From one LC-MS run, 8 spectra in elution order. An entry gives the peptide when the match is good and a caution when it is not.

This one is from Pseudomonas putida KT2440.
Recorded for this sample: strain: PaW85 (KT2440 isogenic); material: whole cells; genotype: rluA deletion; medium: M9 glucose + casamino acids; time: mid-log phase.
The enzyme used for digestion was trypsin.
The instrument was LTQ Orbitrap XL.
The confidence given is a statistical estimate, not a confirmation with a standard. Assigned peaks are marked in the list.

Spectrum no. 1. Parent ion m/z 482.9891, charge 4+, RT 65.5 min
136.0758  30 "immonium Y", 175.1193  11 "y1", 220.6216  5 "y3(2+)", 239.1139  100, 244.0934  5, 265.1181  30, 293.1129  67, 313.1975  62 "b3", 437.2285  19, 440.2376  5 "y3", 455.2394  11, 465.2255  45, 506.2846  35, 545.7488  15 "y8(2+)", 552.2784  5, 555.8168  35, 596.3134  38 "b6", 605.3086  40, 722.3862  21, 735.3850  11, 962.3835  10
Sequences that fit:
  RVGPEGLEKYDEDHQR as its M+1 isotope 0.85
  none of these 0.15
Protein: Lipoprotein (PP_4962, Q88D65)
Precursor neutral mass: 1927.927 Da (M+1 peak)
Order not fixed by the main ion series: R1-G3, P4-G6, L7-E8, K9-D13, H14-Q15

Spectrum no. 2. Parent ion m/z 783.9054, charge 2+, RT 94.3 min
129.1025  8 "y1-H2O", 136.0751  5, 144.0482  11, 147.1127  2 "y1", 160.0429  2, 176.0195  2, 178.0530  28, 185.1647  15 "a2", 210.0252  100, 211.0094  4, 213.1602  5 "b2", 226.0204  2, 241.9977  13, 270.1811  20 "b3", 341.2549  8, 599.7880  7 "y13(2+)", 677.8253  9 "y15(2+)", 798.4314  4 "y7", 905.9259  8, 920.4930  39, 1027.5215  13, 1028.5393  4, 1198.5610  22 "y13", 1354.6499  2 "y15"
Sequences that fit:
  VIGVGGGGGN[Deamidated]AVNHMVK 0.80
  none of these 0.20
Precursor neutral mass: 1565.796 Da

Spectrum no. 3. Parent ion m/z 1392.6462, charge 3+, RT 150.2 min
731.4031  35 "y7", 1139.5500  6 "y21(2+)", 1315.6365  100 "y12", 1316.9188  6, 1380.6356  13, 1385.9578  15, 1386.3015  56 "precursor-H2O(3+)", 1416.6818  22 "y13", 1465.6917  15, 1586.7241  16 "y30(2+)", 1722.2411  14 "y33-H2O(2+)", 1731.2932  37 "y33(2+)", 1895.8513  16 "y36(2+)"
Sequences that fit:
  LDGVAEESSN[Deamidated]GWNNAGTGHSALAELNYTPEDKDGNVNISK as its M+1 isotope 0.40
  LDGVAEESSNGWNNAGTGHSALAELNYTPEDKDGNVNISK as its M+2 isotope 0.15
  none of these 0.45
Precursor neutral mass: 4174.917 Da (M+1 peak)

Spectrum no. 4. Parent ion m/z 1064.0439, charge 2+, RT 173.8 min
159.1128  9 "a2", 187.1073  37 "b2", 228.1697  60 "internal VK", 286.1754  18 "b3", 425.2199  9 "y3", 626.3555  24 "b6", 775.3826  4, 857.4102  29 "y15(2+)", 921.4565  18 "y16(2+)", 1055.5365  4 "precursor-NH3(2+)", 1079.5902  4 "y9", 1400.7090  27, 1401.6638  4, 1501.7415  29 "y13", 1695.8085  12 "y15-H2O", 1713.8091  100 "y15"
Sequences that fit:
  SVVKPN[Deamidated]SYGDIKNLADFMK 0.90
Protein: Outer membrane porin F (oprF, Q88L46)
Precursor neutral mass: 2126.073 Da
Order not fixed by the main ion series: S1-V2, P5-N6, S7-D10, I11-D16, F17-K19

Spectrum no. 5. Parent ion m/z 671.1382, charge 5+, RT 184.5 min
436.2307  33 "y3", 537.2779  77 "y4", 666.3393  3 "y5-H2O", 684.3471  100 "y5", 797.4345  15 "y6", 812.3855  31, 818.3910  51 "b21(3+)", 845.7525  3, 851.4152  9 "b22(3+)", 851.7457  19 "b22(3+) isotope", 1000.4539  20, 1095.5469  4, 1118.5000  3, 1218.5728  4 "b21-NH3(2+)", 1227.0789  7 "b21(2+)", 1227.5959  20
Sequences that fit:
  EGVKFHTTDYFKPSRPFNADDVLFTFNR as its M+3 isotope 0.60
  none of these 0.40
Precursor neutral mass: 3350.655 Da (M+3 peak)

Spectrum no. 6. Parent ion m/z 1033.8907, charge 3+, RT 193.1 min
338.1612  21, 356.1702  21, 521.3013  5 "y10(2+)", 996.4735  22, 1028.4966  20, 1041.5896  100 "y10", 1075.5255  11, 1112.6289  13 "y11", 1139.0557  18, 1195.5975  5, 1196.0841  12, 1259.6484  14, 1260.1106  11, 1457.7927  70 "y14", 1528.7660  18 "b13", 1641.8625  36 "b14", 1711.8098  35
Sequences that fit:
  IIQQLEAEQMSKEIPTFAPGDTVVVQVK as its M+1 isotope 0.30
  IIQQIEAEQMSKEIPTFAPGDTVVVQVK as its M+1 isotope 0.30
  none of these 0.40
Precursor neutral mass: 3098.650 Da (M+1 peak)

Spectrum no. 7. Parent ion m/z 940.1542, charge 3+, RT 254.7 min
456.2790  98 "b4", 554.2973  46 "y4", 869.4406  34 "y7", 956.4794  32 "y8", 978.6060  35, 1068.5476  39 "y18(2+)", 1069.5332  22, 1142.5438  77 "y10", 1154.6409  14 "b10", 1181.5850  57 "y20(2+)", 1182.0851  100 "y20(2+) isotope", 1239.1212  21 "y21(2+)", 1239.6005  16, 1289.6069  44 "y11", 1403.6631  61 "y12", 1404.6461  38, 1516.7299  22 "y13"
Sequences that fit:
  VLKDPEPIVYFLNFGESSLDHELR as its M+1 isotope 0.90
Protein: Mechanosensitive channel protein, intermediate (Smaller, MscS-like) conductance, K+ efflux (kefA, Q88CW3)
Precursor neutral mass: 2817.441 Da (M+1 peak)
Order not fixed by the main ion series: V1-K3, P5-E6, P7-Y10, G15-E16, S18-D20, H21-R24

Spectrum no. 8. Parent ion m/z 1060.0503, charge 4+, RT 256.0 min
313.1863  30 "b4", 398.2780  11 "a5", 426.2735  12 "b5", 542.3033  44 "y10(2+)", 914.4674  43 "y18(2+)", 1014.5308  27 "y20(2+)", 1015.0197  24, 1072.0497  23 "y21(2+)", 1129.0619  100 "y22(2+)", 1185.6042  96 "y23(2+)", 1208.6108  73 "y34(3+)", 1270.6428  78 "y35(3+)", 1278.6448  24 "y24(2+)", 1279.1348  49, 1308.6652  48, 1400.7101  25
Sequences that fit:
  AGLALWGSNRPSILGWWLNDTVEGSSLVGDGQASAQPLRR as its M+2 isotope 0.85
  none of these 0.15
Protein: DUF2066 domain-containing protein (PP_1666, Q88MA8)
Precursor neutral mass: 4236.172 Da (M+2 peak)
Order not fixed by the main ion series: A1-A4, G7-W16, T21-V22, E23-D30, G31-R40